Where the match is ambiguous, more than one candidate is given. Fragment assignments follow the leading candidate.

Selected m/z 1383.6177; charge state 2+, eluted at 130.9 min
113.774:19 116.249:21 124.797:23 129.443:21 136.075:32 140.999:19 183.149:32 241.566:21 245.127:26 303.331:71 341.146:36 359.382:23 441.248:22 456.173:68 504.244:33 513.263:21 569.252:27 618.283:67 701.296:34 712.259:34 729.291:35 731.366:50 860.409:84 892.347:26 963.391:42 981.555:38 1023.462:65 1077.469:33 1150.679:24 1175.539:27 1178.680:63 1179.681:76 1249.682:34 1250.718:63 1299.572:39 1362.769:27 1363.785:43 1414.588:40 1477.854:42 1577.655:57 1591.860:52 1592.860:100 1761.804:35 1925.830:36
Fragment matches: 860.409: y8, 456.173: int(PEND), 618.283: y6, 1023.462: y9, 1577.655: y13, 731.366: y7, 1414.588: y12, 1299.572: y11, 341.146: int(PEN), 729.291: b6, 1761.804: y15, 712.259: b6-NH3, 504.244: y5, 136.075: immonium Y, 183.149: a2, 569.252: b5
Proposed peptides:
- LPENDC[Carbamidomethyl]LYAIYDFEYEINGNEGK, probability 98%
Theoretical neutral mass: 2765.2167 Da
Precursor error: +1.5 ppm
Matched intensity: 41%
Residues whose order the peaks leave open: L1-D5, L7-Y8, A9-I10, F13-E14, G19-K23

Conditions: The digesting enzyme was trypsin. Fragmentation technique: HCD.